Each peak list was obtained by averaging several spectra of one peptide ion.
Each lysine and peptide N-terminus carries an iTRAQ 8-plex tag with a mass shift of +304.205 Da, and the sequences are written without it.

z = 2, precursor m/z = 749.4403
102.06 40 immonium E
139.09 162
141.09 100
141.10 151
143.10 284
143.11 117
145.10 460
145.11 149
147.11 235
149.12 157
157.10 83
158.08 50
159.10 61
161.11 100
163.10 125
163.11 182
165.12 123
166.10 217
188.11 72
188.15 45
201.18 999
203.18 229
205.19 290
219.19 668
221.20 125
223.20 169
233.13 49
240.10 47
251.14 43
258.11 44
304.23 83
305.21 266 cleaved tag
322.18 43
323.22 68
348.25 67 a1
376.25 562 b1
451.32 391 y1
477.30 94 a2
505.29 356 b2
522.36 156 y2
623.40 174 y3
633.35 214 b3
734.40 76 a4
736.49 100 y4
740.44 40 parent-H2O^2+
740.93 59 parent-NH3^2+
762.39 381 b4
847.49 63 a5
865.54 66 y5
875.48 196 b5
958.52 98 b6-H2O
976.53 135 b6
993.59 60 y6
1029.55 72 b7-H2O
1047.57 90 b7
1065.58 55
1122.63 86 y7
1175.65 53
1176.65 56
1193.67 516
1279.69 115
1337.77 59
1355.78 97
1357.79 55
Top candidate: AEQELTAK [near certain, 99%]
Chemical formula: C51[13C]14H112N16[15N]2O21 | Intensity explained: 36% | Backbone bonds with an ion: 7 of 7 | Source protein: Glycerol-3-phosphate transporter (glpT, P08194) | Location: 235-242 | Protein's organism: Escherichia coli | Residues the ladder does not order: none

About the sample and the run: The sample was sourced from Escherichia coli. Fragmentation by HCD.